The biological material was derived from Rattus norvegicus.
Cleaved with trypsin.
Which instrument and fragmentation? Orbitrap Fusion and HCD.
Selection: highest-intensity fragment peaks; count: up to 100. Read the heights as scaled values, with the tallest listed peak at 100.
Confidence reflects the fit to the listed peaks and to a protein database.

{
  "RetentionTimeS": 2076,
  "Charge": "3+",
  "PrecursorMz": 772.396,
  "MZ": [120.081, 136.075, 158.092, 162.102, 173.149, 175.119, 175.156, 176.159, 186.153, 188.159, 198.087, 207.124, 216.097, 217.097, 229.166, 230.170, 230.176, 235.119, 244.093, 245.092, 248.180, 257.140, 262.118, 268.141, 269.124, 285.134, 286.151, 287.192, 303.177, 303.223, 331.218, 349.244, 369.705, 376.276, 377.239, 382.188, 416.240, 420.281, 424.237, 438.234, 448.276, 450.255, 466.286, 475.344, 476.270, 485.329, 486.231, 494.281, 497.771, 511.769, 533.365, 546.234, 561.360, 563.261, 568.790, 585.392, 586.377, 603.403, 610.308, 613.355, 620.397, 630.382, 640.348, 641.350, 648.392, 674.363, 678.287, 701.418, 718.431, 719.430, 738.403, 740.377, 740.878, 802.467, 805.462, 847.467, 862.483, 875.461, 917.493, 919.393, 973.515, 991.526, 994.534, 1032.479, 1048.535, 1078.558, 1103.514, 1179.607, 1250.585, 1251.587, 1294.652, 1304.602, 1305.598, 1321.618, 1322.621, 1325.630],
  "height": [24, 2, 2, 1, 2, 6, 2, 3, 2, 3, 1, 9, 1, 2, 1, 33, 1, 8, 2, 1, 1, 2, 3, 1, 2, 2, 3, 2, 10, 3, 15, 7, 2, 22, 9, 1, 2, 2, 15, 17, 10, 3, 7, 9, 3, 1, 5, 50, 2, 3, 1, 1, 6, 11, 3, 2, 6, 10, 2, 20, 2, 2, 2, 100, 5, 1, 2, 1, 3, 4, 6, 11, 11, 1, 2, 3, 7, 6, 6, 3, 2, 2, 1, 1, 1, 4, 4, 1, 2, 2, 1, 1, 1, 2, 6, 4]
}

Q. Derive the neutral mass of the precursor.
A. Result 2314.166 Da; calc: (m/z − 1.00728) × 3.

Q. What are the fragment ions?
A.
* 376.276 = y1
* 475.344 = y2
* 603.403 = y3
* 718.431 = y4
* 805.462 = y5
* 862.483 = y6
* 991.526 = y7
* 1078.558 = y8
* 1179.607 = y9
* 331.218 = b1
* 494.281 = b2
* 641.350 = b3
* 738.403 = b4
* 875.461 = b5
* 438.234 = b5²⁺
* 511.769 = b6²⁺
* 568.790 = b7²⁺
* 585.392 = y3-H2O
* 586.377 = y3-NH3
* 973.515 = y7-H2O
* 476.270 = b2-H2O
* 610.308 = b8-H2O²⁺
* 303.223 = a1
* 466.286 = a2
* 613.355 = a3
* 847.467 = a5
* 198.087 = NT-H2O internal
* 207.124 = PH-CO internal
* 216.097 = NT internal
* 235.119 = PH internal
* 244.093 = DQ internal
* 257.140 = HF-CO internal
* 262.118 = FN internal
* 285.134 = HF internal
* 382.188 = FPH internal
* 120.081 = immonium F
* 136.075 = immonium Y
* 230.170 = tag ion

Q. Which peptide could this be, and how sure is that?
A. {"(+229.16)-TYFPHFNTSEGSDQVK(+229.16)": "99%"}

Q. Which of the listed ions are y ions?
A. y1, y2, y3, y4, y5, y6, y7, y8 and y9.

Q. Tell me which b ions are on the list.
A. b1, b2, b3, b4, b5, b6 and b7.

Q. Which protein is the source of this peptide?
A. Hemoglobin alpha, adult chain 3 (Hba-a1, A0A0A0MP82), residues 44 to 59; it is shared, with other genes numbering 1.